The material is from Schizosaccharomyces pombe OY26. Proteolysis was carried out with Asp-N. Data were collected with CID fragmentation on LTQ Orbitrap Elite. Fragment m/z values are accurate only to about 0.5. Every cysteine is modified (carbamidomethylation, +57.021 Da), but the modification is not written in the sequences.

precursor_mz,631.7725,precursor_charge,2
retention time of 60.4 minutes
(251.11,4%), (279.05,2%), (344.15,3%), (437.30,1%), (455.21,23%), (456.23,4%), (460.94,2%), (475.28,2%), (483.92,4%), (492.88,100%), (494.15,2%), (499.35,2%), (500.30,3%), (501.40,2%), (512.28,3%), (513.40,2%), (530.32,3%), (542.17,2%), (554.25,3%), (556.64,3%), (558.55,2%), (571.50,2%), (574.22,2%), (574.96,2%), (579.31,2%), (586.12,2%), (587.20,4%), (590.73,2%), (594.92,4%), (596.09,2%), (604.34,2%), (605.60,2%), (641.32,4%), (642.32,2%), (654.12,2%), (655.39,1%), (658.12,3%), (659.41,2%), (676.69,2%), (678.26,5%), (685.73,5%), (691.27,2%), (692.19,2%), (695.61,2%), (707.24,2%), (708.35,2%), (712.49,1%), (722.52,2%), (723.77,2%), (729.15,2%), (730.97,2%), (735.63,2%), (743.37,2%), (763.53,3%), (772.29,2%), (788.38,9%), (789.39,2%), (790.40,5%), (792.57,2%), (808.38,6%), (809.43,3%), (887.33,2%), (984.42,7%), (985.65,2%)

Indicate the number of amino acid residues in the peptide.
11 amino acid residues.

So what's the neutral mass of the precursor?
It is 1261.530 Da, since (m/z − 1.00728) × 2 gives that value.

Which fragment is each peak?
a2 (251.11), y4 (455.21), y4 13C (456.23), y9^2 (492.88), y5 (554.25), b5-H2O (604.34), y6 (641.32), y6 13C (642.32), y7 (788.38), y7 13C (789.39), b7-H2O (790.40), b7 (808.38), b7 13C (809.43), y9 (984.42)

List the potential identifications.
1. DYPVM(ox)SVPSDH | 99%

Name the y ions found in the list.
y4, y5, y6, y7 and y9.

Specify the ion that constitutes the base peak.
Ion: y9^2. m/z: 492.88. Corresponds to the last 9 residues (PVMSVPSDH), charge 2+.